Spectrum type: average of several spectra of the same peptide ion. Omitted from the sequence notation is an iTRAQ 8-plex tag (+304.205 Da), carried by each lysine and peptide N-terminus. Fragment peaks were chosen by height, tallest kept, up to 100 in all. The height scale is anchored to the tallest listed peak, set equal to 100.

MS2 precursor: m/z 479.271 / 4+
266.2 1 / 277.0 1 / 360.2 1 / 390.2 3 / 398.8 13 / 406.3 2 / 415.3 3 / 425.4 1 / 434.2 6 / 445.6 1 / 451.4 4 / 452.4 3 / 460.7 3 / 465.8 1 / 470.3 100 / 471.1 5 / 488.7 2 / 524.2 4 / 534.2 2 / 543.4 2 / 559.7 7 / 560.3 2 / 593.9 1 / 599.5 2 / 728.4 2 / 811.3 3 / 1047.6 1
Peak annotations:
- 398.8: y4++
- 524.2: b6++
- 451.4: y1
- 452.4: b1
- 415.3: b4++
- 543.4: y7++
- 1047.6: b6
Leading candidate: FFETFAAPFTK - confident, 99%
Modified residues: only the fixed ones; Formula: C80[13C]14H136N18[15N]2O22; Calculated mass: 1913.0548 Da; Intensity explained: 17%; Bonds covered: 5 of 10; Residues whose order the peaks leave open: F2-T4, F5-A6, P8-T10

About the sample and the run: The biological source of the sample is Arabidopsis thaliana. Fragmentation: CID. Fragment tolerance: 0.5 m/z.